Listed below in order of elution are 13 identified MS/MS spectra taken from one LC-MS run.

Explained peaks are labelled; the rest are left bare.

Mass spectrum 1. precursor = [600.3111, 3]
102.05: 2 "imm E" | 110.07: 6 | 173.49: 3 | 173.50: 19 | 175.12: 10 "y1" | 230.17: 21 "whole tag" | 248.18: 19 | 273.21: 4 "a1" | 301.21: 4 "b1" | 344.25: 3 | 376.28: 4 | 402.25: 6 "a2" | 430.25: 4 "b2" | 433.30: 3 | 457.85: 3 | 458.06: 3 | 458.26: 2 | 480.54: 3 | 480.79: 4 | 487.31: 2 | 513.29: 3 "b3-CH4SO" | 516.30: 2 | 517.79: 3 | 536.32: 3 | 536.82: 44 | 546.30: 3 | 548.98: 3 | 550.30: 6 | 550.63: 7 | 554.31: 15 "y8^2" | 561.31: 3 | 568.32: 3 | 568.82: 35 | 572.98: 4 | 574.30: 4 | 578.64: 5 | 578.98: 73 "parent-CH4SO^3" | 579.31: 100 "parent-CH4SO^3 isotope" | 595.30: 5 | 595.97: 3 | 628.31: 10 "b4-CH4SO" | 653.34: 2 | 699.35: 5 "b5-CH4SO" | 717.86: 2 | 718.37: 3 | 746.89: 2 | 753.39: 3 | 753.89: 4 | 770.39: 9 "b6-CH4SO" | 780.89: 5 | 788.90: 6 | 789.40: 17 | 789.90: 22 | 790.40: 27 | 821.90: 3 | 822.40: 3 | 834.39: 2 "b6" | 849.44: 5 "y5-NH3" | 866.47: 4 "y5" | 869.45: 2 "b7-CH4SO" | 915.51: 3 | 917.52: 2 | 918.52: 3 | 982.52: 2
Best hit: (tmt)-AEM(ox)DAAVSSC(cam)K(tmt)R (prob. 0.90)
Modified residues: a TMT 6/10/11-plex tag on the N-terminus, oxidation on M3, carbamidomethylation on C10 and a TMT 6/10/11-plex tag on K11
Molecular formula: C67[13C]8H129N19[15N]2O25S2
Precursor error: -0.2 ppm
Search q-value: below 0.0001
Neutral mass: 1797.911 Da
Residues whose order the peaks leave open: M3-D4, S8-K11

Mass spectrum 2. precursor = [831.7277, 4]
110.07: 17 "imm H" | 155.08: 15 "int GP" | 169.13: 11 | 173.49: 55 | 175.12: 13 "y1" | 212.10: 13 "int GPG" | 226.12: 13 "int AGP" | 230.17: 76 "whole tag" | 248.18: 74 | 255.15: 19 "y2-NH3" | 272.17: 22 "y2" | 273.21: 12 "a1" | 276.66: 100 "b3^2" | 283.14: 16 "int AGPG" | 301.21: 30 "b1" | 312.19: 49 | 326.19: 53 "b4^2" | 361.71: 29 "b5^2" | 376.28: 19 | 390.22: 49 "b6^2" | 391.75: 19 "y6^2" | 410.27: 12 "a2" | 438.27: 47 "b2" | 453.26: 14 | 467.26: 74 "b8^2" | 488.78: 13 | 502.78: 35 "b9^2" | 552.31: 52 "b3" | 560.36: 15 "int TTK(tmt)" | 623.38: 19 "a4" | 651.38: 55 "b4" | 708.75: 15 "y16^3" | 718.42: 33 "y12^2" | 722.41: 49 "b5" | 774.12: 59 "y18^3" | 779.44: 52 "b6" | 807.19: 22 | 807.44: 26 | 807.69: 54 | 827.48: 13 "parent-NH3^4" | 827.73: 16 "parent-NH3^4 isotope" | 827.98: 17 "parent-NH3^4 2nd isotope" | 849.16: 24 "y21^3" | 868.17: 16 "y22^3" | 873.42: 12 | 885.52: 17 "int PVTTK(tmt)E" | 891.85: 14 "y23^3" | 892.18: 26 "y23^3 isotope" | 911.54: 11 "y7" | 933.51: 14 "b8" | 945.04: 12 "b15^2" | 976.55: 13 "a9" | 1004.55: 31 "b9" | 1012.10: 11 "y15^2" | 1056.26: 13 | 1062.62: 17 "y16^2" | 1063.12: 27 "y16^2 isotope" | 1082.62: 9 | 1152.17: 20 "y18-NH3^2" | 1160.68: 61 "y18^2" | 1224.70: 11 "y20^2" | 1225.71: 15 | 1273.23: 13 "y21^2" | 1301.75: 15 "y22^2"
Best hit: (tmt)-AHNVAGPGAPVTTK(tmt)EPVTVQEILQRPR (prob. 0.99)
Modified residues: a TMT 6/10/11-plex tag on the N-terminus and a TMT 6/10/11-plex tag on K14
Molecular formula: C141[13C]8H249N41[15N]2O42
Precursor error: -1.9 ppm
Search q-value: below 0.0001
Neutral mass: 3322.882 Da
Residues whose order the peaks leave open: P10-V11, T13-E15, P16-Q20, I22-R25

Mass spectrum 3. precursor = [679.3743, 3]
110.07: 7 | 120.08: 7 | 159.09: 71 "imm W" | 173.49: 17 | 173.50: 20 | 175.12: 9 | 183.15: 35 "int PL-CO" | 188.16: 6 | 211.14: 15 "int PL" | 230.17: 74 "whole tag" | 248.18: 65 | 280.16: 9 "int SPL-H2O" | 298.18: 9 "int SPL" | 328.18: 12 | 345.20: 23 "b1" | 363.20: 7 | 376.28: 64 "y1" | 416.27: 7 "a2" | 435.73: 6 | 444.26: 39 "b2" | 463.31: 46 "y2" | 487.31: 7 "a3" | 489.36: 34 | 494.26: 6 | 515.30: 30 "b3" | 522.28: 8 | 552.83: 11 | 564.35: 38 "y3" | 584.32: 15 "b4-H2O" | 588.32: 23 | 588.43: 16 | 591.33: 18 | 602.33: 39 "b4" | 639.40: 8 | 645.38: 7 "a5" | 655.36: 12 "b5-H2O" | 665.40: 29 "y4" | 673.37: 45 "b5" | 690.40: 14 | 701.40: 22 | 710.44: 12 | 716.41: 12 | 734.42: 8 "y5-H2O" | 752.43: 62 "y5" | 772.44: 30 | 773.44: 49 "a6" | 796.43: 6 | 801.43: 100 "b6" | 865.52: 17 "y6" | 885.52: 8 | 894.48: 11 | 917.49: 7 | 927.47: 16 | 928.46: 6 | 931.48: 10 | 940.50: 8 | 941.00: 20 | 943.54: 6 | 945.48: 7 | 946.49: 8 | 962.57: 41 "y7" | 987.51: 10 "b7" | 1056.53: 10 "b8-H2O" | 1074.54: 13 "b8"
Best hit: (tmt)-DVASAQWSPLSTTSK(tmt) (prob. 0.99)
Modified residues: a TMT 6/10/11-plex tag on the N-terminus and a TMT 6/10/11-plex tag on K15
Molecular formula: C84[13C]8H148N20[15N]2O29
Precursor error: +0.9 ppm
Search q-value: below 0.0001
Neutral mass: 2035.101 Da
Residues whose order the peaks leave open: none

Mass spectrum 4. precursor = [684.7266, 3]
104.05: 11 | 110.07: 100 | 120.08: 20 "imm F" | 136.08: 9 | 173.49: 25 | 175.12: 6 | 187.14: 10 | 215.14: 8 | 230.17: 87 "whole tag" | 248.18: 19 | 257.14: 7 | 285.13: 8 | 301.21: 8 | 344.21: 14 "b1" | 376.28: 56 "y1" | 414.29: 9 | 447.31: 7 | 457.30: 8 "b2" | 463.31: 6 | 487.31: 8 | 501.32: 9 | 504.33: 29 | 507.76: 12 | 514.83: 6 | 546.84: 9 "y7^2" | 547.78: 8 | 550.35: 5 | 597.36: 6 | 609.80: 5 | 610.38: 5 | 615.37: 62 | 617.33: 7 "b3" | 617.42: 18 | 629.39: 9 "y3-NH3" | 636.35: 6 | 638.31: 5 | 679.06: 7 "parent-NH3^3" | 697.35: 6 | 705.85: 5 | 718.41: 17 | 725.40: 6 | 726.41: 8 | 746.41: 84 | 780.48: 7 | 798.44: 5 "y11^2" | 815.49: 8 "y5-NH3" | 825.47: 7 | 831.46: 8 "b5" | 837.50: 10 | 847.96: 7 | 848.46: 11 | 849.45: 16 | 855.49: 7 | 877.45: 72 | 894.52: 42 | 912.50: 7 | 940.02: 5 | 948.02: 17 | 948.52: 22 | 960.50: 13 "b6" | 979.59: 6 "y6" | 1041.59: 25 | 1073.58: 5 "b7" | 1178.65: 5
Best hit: (tmt)-NLC(cam)TLELFSVNRK(tmt) (prob. 0.99)
Modified residues: a TMT 6/10/11-plex tag on the N-terminus, carbamidomethylation on C3 and a TMT 6/10/11-plex tag on K13
Molecular formula: C85[13C]8H156N22[15N]2O25S
Precursor error: -1.1 ppm
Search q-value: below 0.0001
Neutral mass: 2051.158 Da
Residues whose order the peaks leave open: T4-L5, F8-R12
Likely co-fragmented peptide: (tmt)-ALSNMMHFGGYIQK(tmt) (3+, m/z 685.70): b2 414.29, b3 501.32, y2 504.33, b4 615.37, y3 617.42, b5 746.41, y4 780.48, y5 837.50, b6 877.45, y6 894.52, y7 1041.59, y8 1178.65

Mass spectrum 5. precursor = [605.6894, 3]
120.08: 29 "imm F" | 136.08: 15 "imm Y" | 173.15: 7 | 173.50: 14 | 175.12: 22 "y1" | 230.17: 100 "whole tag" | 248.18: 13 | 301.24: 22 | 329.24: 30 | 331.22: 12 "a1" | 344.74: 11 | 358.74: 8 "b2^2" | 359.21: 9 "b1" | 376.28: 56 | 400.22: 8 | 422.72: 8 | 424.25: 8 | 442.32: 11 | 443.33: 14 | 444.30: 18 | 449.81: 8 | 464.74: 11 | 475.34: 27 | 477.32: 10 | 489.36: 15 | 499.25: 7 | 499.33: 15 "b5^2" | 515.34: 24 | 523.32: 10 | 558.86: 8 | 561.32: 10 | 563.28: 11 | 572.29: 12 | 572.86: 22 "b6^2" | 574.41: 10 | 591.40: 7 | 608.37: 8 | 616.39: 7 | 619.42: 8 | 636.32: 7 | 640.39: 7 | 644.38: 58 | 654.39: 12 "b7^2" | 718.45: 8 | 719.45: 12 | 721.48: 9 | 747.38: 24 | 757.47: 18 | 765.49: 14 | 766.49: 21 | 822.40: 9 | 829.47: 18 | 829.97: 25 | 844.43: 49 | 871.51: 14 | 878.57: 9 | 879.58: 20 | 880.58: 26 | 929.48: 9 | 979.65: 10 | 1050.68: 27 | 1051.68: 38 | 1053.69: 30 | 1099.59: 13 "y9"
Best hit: (tmt)-EK(tmt)PLAFYVFSR (prob. 0.90)
Modified residues: a TMT 6/10/11-plex tag on the N-terminus and a TMT 6/10/11-plex tag on K2
Molecular formula: C82[13C]8H137N17[15N]2O20
Precursor error: -1.8 ppm
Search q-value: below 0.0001
Neutral mass: 1814.046 Da
Residues whose order the peaks leave open: P3-A5, V8-S10
Likely co-fragmented peptide: (tmt)-TLAELNTPGELC(cam)IR (3+, m/z 606.00): b2 444.30, b3 515.34, y4 561.32, b4 644.38, y6 747.38, b5 757.47, y7 844.43, b6 871.51

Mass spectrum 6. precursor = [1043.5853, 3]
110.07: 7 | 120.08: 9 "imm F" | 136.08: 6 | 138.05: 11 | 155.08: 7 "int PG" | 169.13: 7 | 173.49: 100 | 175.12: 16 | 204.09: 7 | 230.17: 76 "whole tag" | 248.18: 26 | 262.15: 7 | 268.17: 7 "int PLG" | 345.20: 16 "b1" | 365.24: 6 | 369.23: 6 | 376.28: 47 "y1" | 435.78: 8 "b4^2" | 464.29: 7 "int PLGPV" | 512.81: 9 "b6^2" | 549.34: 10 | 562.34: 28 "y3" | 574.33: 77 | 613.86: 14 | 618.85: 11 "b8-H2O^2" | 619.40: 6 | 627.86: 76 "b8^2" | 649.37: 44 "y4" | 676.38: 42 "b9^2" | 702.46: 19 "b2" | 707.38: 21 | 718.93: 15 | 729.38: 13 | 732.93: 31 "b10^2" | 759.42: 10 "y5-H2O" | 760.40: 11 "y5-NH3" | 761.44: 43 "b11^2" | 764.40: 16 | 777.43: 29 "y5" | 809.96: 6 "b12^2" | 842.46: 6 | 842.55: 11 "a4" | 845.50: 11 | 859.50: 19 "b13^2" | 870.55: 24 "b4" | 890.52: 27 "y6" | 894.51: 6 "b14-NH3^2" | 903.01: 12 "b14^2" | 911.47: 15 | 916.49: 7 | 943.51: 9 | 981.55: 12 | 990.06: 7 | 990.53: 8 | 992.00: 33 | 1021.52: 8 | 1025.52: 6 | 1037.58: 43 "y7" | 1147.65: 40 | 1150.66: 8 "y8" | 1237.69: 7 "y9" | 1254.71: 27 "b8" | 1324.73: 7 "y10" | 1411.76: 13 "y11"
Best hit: (tmt)-DK(tmt)PAPGTEPLGPVSSSIFLQSGEK(tmt) (prob. 0.99)
Modified residues: a TMT 6/10/11-plex tag on the N-terminus, a TMT 6/10/11-plex tag on K2 and a TMT 6/10/11-plex tag on K24
Molecular formula: C132[13C]12H233N30[15N]3O43
Precursor error: -1.1 ppm
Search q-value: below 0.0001
Neutral mass: 3127.734 Da
Residues whose order the peaks leave open: P3-A4, P5-G6, T7-E8, G22-E23

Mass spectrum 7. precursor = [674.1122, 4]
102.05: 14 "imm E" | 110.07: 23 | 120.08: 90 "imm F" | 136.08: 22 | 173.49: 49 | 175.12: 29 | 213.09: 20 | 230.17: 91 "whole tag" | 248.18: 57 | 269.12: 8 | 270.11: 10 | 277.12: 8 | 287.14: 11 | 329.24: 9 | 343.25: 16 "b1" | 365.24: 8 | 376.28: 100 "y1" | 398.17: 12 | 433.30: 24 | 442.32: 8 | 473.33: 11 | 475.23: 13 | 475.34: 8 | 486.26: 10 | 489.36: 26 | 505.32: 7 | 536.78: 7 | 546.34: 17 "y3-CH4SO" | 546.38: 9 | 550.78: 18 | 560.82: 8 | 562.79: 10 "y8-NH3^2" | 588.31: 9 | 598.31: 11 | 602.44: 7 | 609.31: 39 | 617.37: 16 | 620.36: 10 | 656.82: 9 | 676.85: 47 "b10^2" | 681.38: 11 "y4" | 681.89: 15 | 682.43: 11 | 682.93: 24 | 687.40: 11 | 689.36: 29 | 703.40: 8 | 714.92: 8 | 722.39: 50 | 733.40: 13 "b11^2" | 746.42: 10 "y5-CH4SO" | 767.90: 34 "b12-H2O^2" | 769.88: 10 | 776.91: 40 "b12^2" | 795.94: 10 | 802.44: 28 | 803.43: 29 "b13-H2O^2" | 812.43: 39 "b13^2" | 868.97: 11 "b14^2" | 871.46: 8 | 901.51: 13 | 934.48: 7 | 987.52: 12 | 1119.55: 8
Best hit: (tmt)-LAPRPQSEEDLSALFEASM(ox)K(tmt) (prob. 0.90)
Modified residues: a TMT 6/10/11-plex tag on the N-terminus, oxidation on M19 and a TMT 6/10/11-plex tag on K20
Molecular formula: C112[13C]8H195N27[15N]2O38S
Precursor error: +1.8 ppm
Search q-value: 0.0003
Neutral mass: 2692.420 Da
Residues whose order the peaks leave open: A2-D10, F15-E16, A17-M19

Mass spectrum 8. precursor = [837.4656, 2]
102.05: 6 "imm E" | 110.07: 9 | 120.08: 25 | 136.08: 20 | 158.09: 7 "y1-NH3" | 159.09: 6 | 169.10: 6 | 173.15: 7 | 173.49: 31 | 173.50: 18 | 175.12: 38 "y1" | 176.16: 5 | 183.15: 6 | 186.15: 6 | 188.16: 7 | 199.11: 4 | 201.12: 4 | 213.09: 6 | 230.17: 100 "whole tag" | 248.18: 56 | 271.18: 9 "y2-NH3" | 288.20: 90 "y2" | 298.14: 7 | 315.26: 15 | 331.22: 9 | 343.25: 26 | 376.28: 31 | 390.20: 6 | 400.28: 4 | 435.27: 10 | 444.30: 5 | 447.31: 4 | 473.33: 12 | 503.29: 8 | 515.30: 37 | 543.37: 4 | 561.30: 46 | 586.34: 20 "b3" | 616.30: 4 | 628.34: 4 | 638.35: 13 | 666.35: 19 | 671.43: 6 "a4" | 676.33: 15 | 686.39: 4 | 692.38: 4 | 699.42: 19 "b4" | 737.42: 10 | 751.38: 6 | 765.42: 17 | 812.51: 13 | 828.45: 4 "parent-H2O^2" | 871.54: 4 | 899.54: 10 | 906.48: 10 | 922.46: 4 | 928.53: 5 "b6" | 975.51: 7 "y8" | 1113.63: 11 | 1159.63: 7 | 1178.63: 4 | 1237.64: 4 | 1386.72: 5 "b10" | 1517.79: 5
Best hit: (tmt)-VEQLTQELDTLR (prob. 0.90)
Modified residues: a TMT 6/10/11-plex tag on the N-terminus
Molecular formula: C69[13C]4H125N18[15N]O25
Precursor error: -1.9 ppm
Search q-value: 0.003
Neutral mass: 1672.917 Da
Residues whose order the peaks leave open: V1-Q3, T5-Q6, E7-T10

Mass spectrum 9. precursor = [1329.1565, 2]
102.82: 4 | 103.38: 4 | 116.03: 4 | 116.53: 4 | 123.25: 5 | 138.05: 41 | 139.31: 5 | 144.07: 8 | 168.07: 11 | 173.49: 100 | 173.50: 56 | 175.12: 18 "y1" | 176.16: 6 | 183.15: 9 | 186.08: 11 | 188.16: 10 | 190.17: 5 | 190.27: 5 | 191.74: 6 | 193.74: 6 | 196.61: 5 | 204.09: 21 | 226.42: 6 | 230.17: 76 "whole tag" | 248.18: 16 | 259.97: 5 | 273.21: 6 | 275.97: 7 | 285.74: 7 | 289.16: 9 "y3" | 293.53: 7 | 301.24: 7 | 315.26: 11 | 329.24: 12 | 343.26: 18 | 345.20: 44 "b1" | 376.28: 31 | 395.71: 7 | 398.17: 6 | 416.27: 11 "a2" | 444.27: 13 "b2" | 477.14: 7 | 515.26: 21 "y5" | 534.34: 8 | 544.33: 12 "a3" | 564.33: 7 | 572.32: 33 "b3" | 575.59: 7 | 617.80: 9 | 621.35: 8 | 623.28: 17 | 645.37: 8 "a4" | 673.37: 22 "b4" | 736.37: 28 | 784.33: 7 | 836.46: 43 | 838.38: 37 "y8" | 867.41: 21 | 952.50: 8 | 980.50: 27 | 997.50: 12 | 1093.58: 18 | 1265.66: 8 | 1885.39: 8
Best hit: (tmt)-DVQTPFAVELEVFDGHEPEGGR (prob. 0.90)
Modified residues: a TMT 6/10/11-plex tag on the N-terminus
Molecular formula: C115[13C]4H178N29[15N]O39
Precursor error: +0.5 ppm
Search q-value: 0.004
Neutral mass: 2656.298 Da
Residues whose order the peaks leave open: P5-D14, G15-E17, P18-E19

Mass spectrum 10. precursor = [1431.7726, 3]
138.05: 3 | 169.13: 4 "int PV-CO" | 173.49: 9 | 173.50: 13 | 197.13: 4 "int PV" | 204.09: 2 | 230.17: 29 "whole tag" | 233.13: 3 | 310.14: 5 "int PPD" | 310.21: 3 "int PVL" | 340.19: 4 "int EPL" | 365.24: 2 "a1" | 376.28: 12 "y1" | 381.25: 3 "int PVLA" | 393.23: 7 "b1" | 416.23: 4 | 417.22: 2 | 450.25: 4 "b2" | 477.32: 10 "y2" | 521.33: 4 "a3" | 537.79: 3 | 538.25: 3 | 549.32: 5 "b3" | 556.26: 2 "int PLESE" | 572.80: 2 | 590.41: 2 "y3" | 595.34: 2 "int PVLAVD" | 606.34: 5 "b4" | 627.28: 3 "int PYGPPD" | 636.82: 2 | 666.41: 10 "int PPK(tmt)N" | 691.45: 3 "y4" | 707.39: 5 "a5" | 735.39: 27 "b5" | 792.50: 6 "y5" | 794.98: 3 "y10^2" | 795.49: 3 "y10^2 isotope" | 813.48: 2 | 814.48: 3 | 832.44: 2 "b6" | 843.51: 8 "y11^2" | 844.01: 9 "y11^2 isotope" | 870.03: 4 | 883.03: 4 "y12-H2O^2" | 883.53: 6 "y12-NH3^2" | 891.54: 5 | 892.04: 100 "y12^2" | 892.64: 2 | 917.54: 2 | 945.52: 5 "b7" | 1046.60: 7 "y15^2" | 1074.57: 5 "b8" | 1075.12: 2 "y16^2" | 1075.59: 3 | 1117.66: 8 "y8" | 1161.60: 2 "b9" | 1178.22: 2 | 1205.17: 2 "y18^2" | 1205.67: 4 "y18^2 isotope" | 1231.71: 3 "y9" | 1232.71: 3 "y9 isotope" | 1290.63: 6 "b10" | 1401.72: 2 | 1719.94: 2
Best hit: (tmt)-YGVGEPLESEPVLAVDPYGPPDPPK(tmt)NPEVTTITK(tmt) (prob. 0.99)
Modified residues: a TMT 6/10/11-plex tag on the N-terminus, a TMT 6/10/11-plex tag on K25 and a TMT 6/10/11-plex tag on K34
Molecular formula: C188[13C]12H313N40[15N]3O60
Precursor error: -2.7 ppm
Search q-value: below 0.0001
Neutral mass: 4292.296 Da
Residues whose order the peaks leave open: P11-D16, P17-Y18, P20-D22, P27-V29

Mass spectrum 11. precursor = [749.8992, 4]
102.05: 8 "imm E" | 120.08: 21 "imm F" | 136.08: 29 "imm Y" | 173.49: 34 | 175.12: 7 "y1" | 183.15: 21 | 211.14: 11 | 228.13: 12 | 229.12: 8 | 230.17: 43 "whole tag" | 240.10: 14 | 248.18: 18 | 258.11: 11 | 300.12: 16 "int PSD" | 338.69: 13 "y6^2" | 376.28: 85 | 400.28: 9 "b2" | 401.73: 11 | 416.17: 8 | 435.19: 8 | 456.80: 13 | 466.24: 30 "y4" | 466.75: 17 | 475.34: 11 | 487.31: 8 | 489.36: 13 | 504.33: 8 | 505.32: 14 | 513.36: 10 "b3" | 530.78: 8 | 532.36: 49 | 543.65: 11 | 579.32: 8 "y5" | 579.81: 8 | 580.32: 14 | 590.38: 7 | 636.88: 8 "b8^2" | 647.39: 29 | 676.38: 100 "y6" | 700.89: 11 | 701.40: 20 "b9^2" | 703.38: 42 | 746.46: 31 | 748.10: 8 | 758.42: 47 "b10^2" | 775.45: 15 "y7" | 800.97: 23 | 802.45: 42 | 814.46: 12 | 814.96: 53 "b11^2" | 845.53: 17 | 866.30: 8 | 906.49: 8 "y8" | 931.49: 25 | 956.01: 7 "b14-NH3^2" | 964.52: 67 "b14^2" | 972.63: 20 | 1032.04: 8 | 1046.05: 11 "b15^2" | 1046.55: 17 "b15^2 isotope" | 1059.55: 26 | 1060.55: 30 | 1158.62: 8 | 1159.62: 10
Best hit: (tmt)-GLLSGEEK(tmt)ENLPSDYMVPIFSGR (prob. 0.99)
Modified residues: a TMT 6/10/11-plex tag on the N-terminus and a TMT 6/10/11-plex tag on K8
Molecular formula: C128[13C]8H216N30[15N]2O41S
Precursor error: -1.8 ppm
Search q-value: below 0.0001
Neutral mass: 2995.568 Da
Residues whose order the peaks leave open: G1-L2, S4-K8, P12-D14, F20-G22

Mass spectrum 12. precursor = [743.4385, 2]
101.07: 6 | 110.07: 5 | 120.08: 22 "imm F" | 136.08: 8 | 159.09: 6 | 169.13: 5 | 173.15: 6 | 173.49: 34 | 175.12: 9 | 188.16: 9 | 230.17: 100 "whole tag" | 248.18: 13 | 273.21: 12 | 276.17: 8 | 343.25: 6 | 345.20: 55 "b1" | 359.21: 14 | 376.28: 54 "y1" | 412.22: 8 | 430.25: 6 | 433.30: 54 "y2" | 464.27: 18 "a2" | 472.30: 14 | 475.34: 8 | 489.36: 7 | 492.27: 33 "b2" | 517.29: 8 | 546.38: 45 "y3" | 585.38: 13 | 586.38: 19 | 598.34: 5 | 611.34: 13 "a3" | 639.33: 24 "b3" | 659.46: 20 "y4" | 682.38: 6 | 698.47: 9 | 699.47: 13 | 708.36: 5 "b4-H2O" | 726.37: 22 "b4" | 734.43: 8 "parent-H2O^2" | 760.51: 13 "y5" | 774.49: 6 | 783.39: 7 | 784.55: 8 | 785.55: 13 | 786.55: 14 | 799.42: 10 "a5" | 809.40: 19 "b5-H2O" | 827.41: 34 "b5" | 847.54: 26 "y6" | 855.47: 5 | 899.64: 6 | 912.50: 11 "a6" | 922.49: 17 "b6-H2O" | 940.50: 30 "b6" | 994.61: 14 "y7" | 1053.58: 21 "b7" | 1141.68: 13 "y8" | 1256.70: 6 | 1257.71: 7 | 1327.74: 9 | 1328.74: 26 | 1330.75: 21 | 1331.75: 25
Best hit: (tmt)-DFFSTILGK(tmt) (prob. 0.99)
Modified residues: a TMT 6/10/11-plex tag on the N-terminus and a TMT 6/10/11-plex tag on K9
Molecular formula: C65[13C]8H114N12[15N]2O18
Precursor error: -1.4 ppm
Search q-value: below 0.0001
Neutral mass: 1484.862 Da
Residues whose order the peaks leave open: none

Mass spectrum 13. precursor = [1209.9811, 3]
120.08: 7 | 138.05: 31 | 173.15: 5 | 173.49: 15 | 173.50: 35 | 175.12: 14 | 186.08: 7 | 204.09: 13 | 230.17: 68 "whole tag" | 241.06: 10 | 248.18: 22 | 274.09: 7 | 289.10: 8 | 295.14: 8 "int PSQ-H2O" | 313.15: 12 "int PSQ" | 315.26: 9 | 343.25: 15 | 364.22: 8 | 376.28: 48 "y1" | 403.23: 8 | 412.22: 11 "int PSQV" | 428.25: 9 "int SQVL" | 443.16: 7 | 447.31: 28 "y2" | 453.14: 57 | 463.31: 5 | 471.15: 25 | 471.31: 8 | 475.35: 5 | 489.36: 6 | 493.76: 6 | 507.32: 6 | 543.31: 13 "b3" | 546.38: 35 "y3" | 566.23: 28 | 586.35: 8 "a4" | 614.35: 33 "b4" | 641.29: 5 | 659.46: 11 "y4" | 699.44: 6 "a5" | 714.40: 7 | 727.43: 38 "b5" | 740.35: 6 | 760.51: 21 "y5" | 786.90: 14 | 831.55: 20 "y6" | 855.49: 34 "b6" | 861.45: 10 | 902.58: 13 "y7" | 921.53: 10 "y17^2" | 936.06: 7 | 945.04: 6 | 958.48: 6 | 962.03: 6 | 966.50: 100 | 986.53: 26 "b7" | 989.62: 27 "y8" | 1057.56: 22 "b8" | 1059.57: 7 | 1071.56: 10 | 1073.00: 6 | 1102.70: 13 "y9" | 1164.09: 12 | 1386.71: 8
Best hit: (tmt)-ANQAIQMAC(cam)QNLVDPGSSPSQVLSAATIVAK(tmt) (prob. 0.99)
Modified residues: a TMT 6/10/11-plex tag on the N-terminus, carbamidomethylation on C9 and a TMT 6/10/11-plex tag on K31
Molecular formula: C149[13C]8H265N41[15N]2O50S2
Precursor error: +1.3 ppm
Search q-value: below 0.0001
Neutral mass: 3626.921 Da
Residues whose order the peaks leave open: A1-Q3, C9-D14, P15-V22

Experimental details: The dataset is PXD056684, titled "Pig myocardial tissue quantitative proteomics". The sample under study is from Sus scrofa domesticus. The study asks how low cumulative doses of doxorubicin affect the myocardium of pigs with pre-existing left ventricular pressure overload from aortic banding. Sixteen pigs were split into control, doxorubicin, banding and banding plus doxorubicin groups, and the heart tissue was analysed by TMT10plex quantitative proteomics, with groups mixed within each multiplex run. Conditions of this sample: strain: Large White; material: myocardial tissue. The protease used was trypsin. Acquisition details: instrument Orbitrap Fusion, fragmentation HCD.